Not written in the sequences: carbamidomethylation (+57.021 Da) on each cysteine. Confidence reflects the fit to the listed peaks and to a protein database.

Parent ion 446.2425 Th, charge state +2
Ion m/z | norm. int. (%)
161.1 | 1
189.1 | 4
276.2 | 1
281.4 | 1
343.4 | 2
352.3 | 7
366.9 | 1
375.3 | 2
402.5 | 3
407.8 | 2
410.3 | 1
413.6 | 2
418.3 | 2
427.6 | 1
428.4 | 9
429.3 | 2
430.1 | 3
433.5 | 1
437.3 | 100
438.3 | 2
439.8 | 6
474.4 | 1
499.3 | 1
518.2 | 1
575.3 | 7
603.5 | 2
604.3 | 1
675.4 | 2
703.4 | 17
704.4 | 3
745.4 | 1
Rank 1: STQTVVEK (confidence 0.99)
Modifications: none
Chemical formula: C37H66N10O15
Theoretical neutral mass: 890.4709 Da
Error: -0.5 ppm
Bond coverage: 4 of 7
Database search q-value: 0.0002
Precursor neutral mass: 890.470 Da
Order not shown by the fragments: S1-T2, T4-V5, V6-E7
Identified fragments:
- 189.1: b2
- 343.4: y6-18^2
- 352.3: y6^2
- 375.3: y3
- 437.3: parent-18^2
- 575.3: y5
- 703.4: y6
- 704.4: y6 isotope
- 745.4: b7

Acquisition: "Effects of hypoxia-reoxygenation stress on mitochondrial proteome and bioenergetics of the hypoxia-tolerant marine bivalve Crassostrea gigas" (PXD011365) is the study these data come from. Material from Magallana gigas was analysed. Sample conditions: material: gill mitochondria; extract: phosphoprotein-enriched mitochondrial proteins. Proteins were digested with trypsin. The fragment scans are low resolution (about ±0.5 m/z).